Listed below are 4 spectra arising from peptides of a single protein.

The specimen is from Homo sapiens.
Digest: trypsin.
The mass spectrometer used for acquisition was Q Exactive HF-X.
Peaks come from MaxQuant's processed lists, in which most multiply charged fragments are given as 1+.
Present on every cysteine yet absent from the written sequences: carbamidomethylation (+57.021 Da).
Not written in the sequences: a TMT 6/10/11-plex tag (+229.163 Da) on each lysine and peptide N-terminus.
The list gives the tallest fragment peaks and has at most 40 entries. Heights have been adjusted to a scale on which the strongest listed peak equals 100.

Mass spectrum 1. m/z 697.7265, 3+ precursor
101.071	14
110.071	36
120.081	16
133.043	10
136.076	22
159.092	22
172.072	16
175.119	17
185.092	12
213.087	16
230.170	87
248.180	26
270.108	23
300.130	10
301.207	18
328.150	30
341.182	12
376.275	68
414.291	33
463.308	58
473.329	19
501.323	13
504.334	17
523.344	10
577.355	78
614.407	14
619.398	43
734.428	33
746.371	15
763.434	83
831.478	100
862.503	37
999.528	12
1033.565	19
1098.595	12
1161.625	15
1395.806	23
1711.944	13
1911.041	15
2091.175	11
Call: ALYWVNGQVPDGVSK - confident
Fragment matches:
101.071	14	imm(Q)
110.071	36	unknown
120.081	16	unknown
133.043	10	unknown
136.076	22	imm(Y)
159.092	22	imm(W)
172.072	16	int NG
175.119	17	unknown
185.092	12	int PD-CO
213.087	16	int PD
230.170	87	cleaved tag
248.180	26	unknown
270.108	23	int PDG
300.130	10	int NGQ
301.207	18	b1
328.150	30	unknown
341.182	12	unknown
376.275	68	y1
414.291	33	b2
463.308	58	y2
473.329	19	unknown
501.323	13	unknown
504.334	17	unknown
523.344	10	unknown
577.355	78	b3
614.407	14	unknown
619.398	43	y4
734.428	33	y5
746.371	15	unknown
763.434	83	b4
831.478	100	y6
862.503	37	b5
999.528	12	unknown
1033.565	19	b7
1098.595	12	y9-NH3
1161.625	15	b8
1395.806	23	unknown
1711.944	13	unknown
1911.041	15	unknown
2091.175	11	prec

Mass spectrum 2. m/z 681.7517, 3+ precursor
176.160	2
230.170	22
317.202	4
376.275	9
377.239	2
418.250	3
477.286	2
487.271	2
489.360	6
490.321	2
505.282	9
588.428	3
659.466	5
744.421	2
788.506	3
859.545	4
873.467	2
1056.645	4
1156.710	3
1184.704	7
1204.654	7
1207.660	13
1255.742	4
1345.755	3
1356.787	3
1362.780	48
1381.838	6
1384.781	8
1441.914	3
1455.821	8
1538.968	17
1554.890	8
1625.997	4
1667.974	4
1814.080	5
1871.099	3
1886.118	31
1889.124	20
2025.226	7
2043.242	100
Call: STSPPKQAEAVLK - confident
Fragment matches:
176.160	2	unknown
230.170	22	cleaved tag
317.202	4	b1
376.275	9	y1
377.239	2	unknown
418.250	3	b2
477.286	2	a3
487.271	2	b3-H2O
489.360	6	y2
490.321	2	unknown
505.282	9	b3
588.428	3	y3
659.466	5	y4
744.421	2	unknown
788.506	3	y5
859.545	4	y6
873.467	2	unknown
1056.645	4	b6
1156.710	3	a7
1184.704	7	b7
1204.654	7	unknown
1207.660	13	unknown
1255.742	4	b8
1345.755	3	unknown
1356.787	3	a9
1362.780	48	unknown
1381.838	6	unknown
1384.781	8	b9
1441.914	3	y9
1455.821	8	b10
1538.968	17	y10
1554.890	8	b11
1625.997	4	y11
1667.974	4	b12
1814.080	5	unknown
1871.099	3	unknown
1886.118	31	unknown
1889.124	20	unknown
2025.226	7	unknown
2043.242	100	prec

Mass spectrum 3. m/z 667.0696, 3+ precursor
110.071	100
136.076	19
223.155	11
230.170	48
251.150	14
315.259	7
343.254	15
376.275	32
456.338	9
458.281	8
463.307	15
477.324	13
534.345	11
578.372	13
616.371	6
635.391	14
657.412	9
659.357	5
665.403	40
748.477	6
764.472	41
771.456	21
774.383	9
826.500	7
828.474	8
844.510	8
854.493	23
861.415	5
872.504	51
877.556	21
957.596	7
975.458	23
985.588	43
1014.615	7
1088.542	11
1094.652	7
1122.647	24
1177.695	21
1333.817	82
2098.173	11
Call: LLSGGNTLHLVSTTK - confident
Fragment matches:
110.071	100	imm(H)
136.076	19	unknown
223.155	11	int LH-CO
230.170	48	cleaved tag
251.150	14	int LH
315.259	7	a1
343.254	15	b1
376.275	32	y1
456.338	9	b2
458.281	8	unknown
463.307	15	unknown
477.324	13	y2
534.345	11	unknown
578.372	13	y3
616.371	6	unknown
635.391	14	unknown
657.412	9	b5
659.357	5	unknown
665.403	40	y4
748.477	6	unknown
764.472	41	y5
771.456	21	b6
774.383	9	unknown
826.500	7	unknown
828.474	8	unknown
844.510	8	a7
854.493	23	b7-H2O
861.415	5	unknown
872.504	51	b7
877.556	21	y6
957.596	7	a8
975.458	23	unknown
985.588	43	b8
1014.615	7	y7
1088.542	11	unknown
1094.652	7	a9
1122.647	24	b9
1177.695	21	unknown
1333.817	82	unknown
2098.173	11	unknown

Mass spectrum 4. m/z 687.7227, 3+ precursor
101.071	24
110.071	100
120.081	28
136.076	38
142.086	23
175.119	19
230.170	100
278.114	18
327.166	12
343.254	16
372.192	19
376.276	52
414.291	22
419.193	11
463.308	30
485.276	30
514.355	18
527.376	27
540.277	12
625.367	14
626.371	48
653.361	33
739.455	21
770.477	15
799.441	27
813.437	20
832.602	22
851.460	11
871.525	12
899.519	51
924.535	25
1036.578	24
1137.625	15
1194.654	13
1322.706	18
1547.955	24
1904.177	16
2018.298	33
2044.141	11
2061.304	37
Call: LALWGEHTGQLYSK - confident
Fragment matches:
101.071	24	imm(Q)
110.071	100	imm(H)
120.081	28	unknown
136.076	38	imm(Y)
142.086	23	unknown
175.119	19	unknown
230.170	100	cleaved tag
278.114	18	unknown
327.166	12	unknown
343.254	16	b1
372.192	19	unknown
376.276	52	y1
414.291	22	b2
419.193	11	unknown
463.308	30	y2
485.276	30	unknown
514.355	18	unknown
527.376	27	b3
540.277	12	unknown
625.367	14	unknown
626.371	48	y3
653.361	33	unknown
739.455	21	y4
770.477	15	b5
799.441	27	unknown
813.437	20	unknown
832.602	22	unknown
851.460	11	unknown
871.525	12	a6
899.519	51	b6
924.535	25	y6
1036.578	24	b7
1137.625	15	b8
1194.654	13	b9
1322.706	18	b10
1547.955	24	unknown
1904.177	16	unknown
2018.298	33	unknown
2044.141	11	unknown
2061.304	37	unknown

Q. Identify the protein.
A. Apolipoprotein B-100 (APOB, P04114).